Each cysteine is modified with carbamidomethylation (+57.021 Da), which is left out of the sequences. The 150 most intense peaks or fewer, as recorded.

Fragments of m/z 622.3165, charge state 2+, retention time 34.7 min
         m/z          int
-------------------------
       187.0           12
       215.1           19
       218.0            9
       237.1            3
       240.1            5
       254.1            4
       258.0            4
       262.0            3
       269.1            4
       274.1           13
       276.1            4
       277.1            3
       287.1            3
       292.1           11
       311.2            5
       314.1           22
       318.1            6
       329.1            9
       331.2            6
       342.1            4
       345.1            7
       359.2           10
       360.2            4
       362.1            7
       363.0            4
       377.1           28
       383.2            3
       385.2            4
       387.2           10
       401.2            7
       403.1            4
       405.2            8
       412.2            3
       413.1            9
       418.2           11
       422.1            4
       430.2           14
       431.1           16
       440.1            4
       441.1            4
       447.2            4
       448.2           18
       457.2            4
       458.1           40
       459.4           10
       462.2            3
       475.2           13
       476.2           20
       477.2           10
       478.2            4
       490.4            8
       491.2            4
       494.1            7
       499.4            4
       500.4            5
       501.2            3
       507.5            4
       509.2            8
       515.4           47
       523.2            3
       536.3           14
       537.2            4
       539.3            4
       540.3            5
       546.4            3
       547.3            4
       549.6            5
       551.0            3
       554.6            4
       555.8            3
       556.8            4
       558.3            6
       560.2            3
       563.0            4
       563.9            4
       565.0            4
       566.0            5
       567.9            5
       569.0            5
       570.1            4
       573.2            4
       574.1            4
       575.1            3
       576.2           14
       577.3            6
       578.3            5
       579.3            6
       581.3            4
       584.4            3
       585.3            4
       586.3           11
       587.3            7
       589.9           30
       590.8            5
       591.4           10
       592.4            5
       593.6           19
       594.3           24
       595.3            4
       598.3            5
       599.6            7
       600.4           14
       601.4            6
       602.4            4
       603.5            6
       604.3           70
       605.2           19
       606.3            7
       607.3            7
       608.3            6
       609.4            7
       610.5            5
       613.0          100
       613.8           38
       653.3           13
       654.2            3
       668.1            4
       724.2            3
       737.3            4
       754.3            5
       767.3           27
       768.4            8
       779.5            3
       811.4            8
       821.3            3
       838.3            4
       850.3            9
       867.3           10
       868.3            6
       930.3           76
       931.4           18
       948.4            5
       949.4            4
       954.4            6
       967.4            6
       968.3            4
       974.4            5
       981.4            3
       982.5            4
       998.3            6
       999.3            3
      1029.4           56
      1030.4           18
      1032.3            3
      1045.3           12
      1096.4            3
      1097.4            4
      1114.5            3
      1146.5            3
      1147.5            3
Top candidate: DVVYNYITEK [0.99]
Chemical formula: C57H86N12O19
Theoretical neutral mass: 1242.6132 Da
Precursor error: +4.2 ppm
Backbone bonds with an ion: 8 of 9
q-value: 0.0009
Measured neutral mass: 1242.618 Da
Annotated peaks:
* 187.0 = a2
* 215.1 = b2
* 258.0 = y2-H2O
* 276.1 = y2
* 314.1 = b3
* 359.2 = y3-H2O
* 377.1 = y3
* 477.2 = b4
* 478.2 = b4 13C
* 490.4 = y4
* 515.4 = y8 2+
* 573.2 = b5-H2O
* 574.1 = b5-NH3
* 591.4 = b5
* 613.0 = precursor-H2O 2+
* 653.3 = y5
* 654.2 = y5 13C
* 754.3 = b6
* 767.3 = y6
* 768.4 = y6 13C
* 850.3 = b7-NH3
* 867.3 = b7
* 868.3 = b7 13C
* 930.3 = y7
* 931.4 = y7 13C
* 1029.4 = y8
* 1030.4 = y8 13C
* 1097.4 = b9

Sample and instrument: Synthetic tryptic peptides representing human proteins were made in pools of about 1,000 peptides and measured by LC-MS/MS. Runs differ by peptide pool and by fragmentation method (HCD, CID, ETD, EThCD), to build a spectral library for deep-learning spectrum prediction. Sample conditions: run type: standard; material: synthetic tryptic peptide pool. Data were collected with CID fragmentation on Orbitrap Fusion ETD. The fragment scans are low resolution (about ±0.5 m/z). Origin: chemical peptide synthesis.